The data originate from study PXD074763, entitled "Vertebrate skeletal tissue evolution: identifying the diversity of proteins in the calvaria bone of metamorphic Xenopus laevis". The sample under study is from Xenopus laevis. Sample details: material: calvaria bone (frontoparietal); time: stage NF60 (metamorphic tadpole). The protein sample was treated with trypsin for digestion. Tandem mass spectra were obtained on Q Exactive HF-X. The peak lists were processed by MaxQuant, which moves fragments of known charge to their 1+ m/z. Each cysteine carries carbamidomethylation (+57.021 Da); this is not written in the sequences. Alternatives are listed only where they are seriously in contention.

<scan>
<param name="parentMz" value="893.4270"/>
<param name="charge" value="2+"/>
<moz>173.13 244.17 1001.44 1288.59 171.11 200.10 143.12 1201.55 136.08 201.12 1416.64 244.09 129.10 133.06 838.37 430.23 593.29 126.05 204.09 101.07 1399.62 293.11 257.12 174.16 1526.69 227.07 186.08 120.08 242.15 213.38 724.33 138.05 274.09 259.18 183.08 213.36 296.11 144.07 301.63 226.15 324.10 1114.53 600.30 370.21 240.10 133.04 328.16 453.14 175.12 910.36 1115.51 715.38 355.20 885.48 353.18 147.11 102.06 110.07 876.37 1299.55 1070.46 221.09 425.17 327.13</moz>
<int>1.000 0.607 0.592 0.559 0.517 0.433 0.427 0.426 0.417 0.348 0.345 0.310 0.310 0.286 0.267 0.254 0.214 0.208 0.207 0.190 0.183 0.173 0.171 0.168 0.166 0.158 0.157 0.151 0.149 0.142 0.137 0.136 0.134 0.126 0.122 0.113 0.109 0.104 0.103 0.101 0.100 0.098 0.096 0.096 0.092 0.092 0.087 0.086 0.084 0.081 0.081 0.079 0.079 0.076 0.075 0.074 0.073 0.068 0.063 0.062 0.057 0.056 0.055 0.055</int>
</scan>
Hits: {"GIAQQSSLYNMYGEPK": 0.99}
Modified residues: none
Formula: C78H120N20O26S
Share of listed intensity explained: 67%
Backbone bonds with an ion: 13 of 15
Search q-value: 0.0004
Precursor neutral mass: 1784.839 Da
Residues whose order the peaks leave open: G1-I2, G13-E14
Peak annotations: {"internal SL-CO": 173.13, "y2": 244.17, "y8": 1001.44, "y11": 1288.59, "b2": 171.11, "internal AQ": 200.10, "a2": 143.12, "y10": 1201.55, "immonium Y": 136.08, "internal SL": 201.12, "y12": 1416.64, "y1-H2O": 129.10, "y7": 838.37, "y4": 430.23, "y5": 593.29, "immonium Q": 101.07, "y12-NH3": 1399.62, "internal QQ": 257.12, "y13-H2O": 1526.69, "b3": 242.15, "y6": 724.33, "y2-H2O": 226.15, "y9": 1114.53, "b4": 370.21, "internal AQQ": 328.16, "y3-H2O": 355.20, "b4-NH3": 353.18, "y1": 147.11, "immonium E": 102.06, "internal YG": 221.09}